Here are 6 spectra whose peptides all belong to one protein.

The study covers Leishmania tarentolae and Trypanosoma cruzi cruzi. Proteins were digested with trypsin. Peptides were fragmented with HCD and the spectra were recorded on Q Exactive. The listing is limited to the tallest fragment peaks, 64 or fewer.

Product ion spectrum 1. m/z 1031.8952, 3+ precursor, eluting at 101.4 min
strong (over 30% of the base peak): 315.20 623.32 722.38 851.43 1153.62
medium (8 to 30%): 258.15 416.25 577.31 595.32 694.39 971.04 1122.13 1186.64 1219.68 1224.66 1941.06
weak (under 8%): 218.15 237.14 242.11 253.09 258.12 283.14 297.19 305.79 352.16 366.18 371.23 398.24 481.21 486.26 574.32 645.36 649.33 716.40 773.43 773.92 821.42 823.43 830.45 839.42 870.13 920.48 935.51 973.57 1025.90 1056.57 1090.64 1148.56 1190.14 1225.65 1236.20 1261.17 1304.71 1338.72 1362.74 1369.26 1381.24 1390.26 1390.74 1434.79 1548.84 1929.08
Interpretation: SGLLDHVEPAEKIRNPLAPPATAAASATPAK 0.99
Peaks accounted for: 218.15 is y2 | 315.20 is y3 | 416.25 is y4 | 574.32 is y6 | 645.36 is y7 | 716.40 is y8 | 1056.57 is y12 | 1153.62 is y13 | 577.31 is y13^2 | 1224.66 is y14 | 1434.79 is y16 | 1548.84 is y17 | 973.57 is y20^2 | 1122.13 is y23^2 | 1186.64 is y24^2 | 1236.20 is y25^2 | 1304.71 is y26^2 | 258.15 is b3 | 371.23 is b4 | 486.26 is b5 | 623.32 is b6 | 722.38 is b7 | 851.43 is b8 | 1148.56 is b11 | 773.43 is b14^2 | 830.45 is b15^2 | 935.51 is b17^2 | 1941.06 is b18 | 971.04 is b18^2 | 1390.26 is b28^2 | 297.19 is y3-18 | 398.24 is y4-18 | 1929.08 is y20-17 | 1381.24 is b28-18^2 | 595.32 is a6 | 694.39 is a7 | 823.43 is a8 | 1025.90 is parent-18^3 | 237.14 is internal-HV | 253.09 is internal-DH | 352.16 is internal-DHV | 366.18 is internal-LDH | 481.21 is internal-DHVE

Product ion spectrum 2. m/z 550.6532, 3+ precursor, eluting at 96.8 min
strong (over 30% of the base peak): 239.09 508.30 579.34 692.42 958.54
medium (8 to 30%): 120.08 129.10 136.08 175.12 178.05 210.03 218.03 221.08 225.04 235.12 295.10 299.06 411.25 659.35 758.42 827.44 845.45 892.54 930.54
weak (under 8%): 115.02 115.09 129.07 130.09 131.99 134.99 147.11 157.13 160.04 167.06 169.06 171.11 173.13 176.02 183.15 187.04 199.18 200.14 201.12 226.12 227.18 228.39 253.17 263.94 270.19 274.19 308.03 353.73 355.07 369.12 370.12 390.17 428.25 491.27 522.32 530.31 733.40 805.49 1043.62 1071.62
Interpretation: LRPYEVSLLAPHVR 0.99
Peaks accounted for: 175.12 is y1 | 274.19 is y2 | 411.25 is y3 | 508.30 is y4 | 579.34 is y5 | 692.42 is y6 | 805.49 is y7 | 892.54 is y8 | 270.19 is b2 | 530.31 is b4 | 659.35 is b5 | 758.42 is b6 | 845.45 is b7 | 958.54 is b8 | 1071.62 is b9 | 491.27 is y4-17 | 253.17 is b2-17 | 827.44 is b7-18 | 930.54 is a8 | 173.13 is internal-SL-28 | 199.18 is internal-LL-28 | 201.12 is internal-SL | 227.18 is internal-LL | 235.12 is internal-PH | 390.17 is internal-PYE | 136.08 is imm. Y

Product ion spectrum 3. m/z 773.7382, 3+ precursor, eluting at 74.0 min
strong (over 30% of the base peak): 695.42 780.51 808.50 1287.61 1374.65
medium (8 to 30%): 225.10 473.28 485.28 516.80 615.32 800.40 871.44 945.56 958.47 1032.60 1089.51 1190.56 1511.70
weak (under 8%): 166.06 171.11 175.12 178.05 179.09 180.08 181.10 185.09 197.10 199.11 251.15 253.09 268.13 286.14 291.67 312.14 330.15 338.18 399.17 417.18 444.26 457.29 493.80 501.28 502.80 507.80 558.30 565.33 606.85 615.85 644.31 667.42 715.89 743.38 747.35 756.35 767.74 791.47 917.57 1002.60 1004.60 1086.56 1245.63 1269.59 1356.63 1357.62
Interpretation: RGATVPLIHSPTMSAGQGGGPATR 0.99
Peaks accounted for: 175.12 is y1 | 444.26 is y4 | 501.28 is y5 | 558.30 is y6 | 615.32 is y7 | 743.38 is y8 | 800.40 is y9 | 871.44 is y10 | 958.47 is y11 | 1089.51 is y12 | 1190.56 is y13 | 1287.61 is y14 | 644.31 is y14^2 | 1374.65 is y15 | 1511.70 is y16 | 756.35 is y16^2 | 485.28 is b5 | 291.67 is b6^2 | 695.42 is b7 | 808.50 is b8 | 945.56 is b9 | 473.28 is b9^2 | 1032.60 is b10 | 516.80 is b10^2 | 565.33 is b11^2 | 615.85 is b12^2 | 1269.59 is y14-18 | 1356.63 is y15-18 | 1357.62 is y15-17 | 747.35 is y16-18^2 | 197.10 is b2-17 | 791.47 is b8-17 | 507.80 is b10-18^2 | 606.85 is b12-18^2 | 715.89 is b14-18^2 | 457.29 is a5 | 667.42 is a7 | 780.51 is a8 | 917.57 is a9 | 1004.60 is a10 | 767.74 is parent-18^3 | 171.11 is internal-PT-28 | 181.10 is internal-PT-18 | 185.09 is internal-SP | 199.11 is internal-PT | 225.10 is internal-HS | 251.15 is internal-IH | 268.13 is internal-SPT-18 | 286.14 is internal-SPT | 312.14 is internal-PTM-18 | 330.15 is internal-PTM | 338.18 is internal-IHS | 417.18 is internal-SPTM

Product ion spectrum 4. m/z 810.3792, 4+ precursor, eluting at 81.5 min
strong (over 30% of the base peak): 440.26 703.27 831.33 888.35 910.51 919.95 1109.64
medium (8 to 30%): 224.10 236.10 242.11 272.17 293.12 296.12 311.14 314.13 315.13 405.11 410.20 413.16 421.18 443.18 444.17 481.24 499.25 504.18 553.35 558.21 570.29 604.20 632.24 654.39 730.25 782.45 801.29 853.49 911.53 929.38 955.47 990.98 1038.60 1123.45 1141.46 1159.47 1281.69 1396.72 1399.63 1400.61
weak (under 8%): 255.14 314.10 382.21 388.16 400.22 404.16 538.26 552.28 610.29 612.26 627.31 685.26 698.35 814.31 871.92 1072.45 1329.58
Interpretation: AQDEC[+57.0215]VQGPSSVAAPSEEDGDAKGAQTLPAPR 0.99
Peaks accounted for: 272.17 is y2 | 440.26 is y4 | 553.35 is y5 | 654.39 is y6 | 782.45 is y7 | 853.49 is y8 | 910.51 is y9 | 1038.60 is y10 | 1109.64 is y11 | 1281.69 is y13 | 1396.72 is y14 | 552.28 is y16^3 | 919.95 is y18^2 | 955.47 is y19^2 | 990.98 is y20^2 | 315.13 is b3 | 444.17 is b4 | 604.20 is b5 | 703.27 is b6 | 831.33 is b7 | 888.35 is b8 | 1072.45 is b10 | 1159.47 is b11 | 1329.58 is b13 | 1400.61 is b14 | 255.14 is y2-17 | 685.26 is b6-18 | 814.31 is b7-17 | 1141.46 is b11-18 | 224.10 is internal-GPS-18 | 242.11 is internal-GPS | 296.12 is internal-PSE-18 | 314.13 is internal-PSE | 382.21 is internal-VQGP | 388.16 is internal-C[+57.0215]VQ | 405.11 is internal-DEC[+57.0215] | 443.18 is internal-PSEE | 504.18 is internal-DEC[+57.0215]V | 558.21 is internal-PSEED

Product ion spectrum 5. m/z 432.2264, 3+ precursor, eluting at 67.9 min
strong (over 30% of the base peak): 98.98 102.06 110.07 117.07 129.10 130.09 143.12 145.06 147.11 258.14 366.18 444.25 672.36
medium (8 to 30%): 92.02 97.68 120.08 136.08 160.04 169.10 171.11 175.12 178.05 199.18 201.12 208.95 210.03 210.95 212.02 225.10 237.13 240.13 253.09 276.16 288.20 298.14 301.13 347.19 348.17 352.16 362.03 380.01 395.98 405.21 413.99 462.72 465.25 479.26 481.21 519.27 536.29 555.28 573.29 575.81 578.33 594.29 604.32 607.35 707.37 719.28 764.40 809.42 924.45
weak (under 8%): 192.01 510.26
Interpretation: SGLLDHVEPAEK 0.99
Peaks accounted for: 147.11 is y1 | 276.16 is y2 | 347.19 is y3 | 444.25 is y4 | 573.29 is y5 | 672.36 is y6 | 405.21 is y7^2 | 924.45 is y8 | 462.72 is y8^2 | 519.27 is y9^2 | 575.81 is y10^2 | 604.32 is y11^2 | 145.06 is b2 | 258.14 is b3 | 510.26 is b10^2 | 129.10 is y1-18 | 130.09 is y1-17 | 555.28 is y5-18 | 240.13 is b3-18 | 117.07 is a2 | 143.12 is internal-GL-28 | 169.10 is internal-PA | 171.11 is internal-GL | 225.10 is internal-DH-28 | 237.13 is internal-HV | 253.09 is internal-DH | 298.14 is internal-EPA | 352.16 is internal-DHV | 366.18 is internal-LDH | 465.25 is internal-LDHV | 479.26 is internal-LLDH | 481.21 is internal-DHVE | 102.06 is imm. E | 110.07 is imm. H

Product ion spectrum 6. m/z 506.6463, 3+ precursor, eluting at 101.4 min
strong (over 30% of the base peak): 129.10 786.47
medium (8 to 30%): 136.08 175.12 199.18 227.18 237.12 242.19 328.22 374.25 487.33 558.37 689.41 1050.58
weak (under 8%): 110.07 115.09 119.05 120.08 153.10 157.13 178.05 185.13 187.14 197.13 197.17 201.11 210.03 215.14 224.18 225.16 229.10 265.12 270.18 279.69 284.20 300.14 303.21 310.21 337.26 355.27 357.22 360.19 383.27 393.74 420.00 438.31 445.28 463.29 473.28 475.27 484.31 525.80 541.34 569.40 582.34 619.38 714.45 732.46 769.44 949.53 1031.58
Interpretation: LKLLTYPMALAKR 0.98
Peaks accounted for: 175.12 is y1 | 303.21 is y2 | 374.25 is y3 | 487.33 is y4 | 558.37 is y5 | 279.69 is y5^2 | 689.41 is y6 | 786.47 is y7 | 393.74 is y7^2 | 949.53 is y8 | 475.27 is y8^2 | 1050.58 is y9 | 525.80 is y9^2 | 582.34 is y10^2 | 242.19 is b2 | 355.27 is b3 | 569.40 is b5 | 732.46 is b6 | 357.22 is y3-17 | 541.34 is y5-17 | 769.44 is y7-17 | 224.18 is b2-18 | 225.16 is b2-17 | 337.26 is b3-18 | 714.45 is b6-18 | 157.13 is internal-AL-28 | 185.13 is internal-AL | 187.14 is internal-LT-28 | 197.13 is internal-LT-18 | 199.18 is internal-LL-28 | 201.11 is internal-PM-28 | 215.14 is internal-LT | 227.18 is internal-LL | 229.10 is internal-PM | 237.12 is internal-TY-28 | 265.12 is internal-TY | 300.14 is internal-PMA | 310.21 is internal-LLT-18 | 328.22 is internal-LLT | 136.08 is imm. Y

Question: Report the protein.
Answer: Uncharacterized protein (LtaPh_1503300, A0A640KHI2, Leishmania tarentolae).

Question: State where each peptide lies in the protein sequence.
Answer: LKLLTYPMALAKR (25-37), RGATVPLIHSPTMSAGQGGGPATR (37-60), AQDECVQGPSSVAAPSEEDGDAKGAQTLPAPR (86-117), LRPYEVSLLAPHVR (358-371), SGLLDHVEPAEK (578-589), SGLLDHVEPAEKIRNPLAPPATAAASATPAK (578-608).

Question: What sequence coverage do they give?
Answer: Coverage: 113 of 799 residues, 14%.